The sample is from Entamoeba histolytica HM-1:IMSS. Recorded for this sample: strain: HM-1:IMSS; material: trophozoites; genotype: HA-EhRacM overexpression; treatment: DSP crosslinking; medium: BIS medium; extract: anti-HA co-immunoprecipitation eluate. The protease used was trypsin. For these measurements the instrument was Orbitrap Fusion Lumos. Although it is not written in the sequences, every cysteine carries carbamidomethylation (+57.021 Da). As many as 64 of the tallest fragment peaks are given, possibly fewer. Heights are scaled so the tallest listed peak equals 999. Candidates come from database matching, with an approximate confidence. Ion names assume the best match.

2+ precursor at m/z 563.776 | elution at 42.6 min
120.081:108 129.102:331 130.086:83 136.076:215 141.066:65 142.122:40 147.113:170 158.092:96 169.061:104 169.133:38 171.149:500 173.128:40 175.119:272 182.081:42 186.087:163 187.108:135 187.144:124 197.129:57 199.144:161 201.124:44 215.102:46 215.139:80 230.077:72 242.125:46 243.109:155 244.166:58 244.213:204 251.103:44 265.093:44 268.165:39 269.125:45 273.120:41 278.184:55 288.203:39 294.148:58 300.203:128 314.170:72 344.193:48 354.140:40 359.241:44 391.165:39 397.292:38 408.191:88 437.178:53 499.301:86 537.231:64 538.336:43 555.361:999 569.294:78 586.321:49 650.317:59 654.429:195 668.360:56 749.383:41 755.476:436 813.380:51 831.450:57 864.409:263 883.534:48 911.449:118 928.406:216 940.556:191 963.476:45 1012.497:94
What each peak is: 147.11 y1, 294.15 y2, 408.19 y3, 537.23 y4, 650.32 y5, 813.38 y6, 928.41 y7, 199.14 b2, 314.17 b3, 129.10 y1-18, 130.09 y1-17, 344.19 y3-64, 391.17 y3-17, 586.32 y5-64, 749.38 y6-64, 864.41 y7-64, 963.48 y8-64, 171.15 a2, 136.08 imm. Y
Possible sequences: {"VVDYLENM(ox)K": 0.99}
Modifications: oxidation on M8; Molecular formula: C49H79N11O17S; Monoisotopic mass: 1125.5376 Da; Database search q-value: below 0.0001; Protein match: Zn-dependent peptidase, putative (EHI_124430, C4LZH9); Position in protein: 862-870; Neutral mass: 1125.537 Da; Order not shown by the fragments: none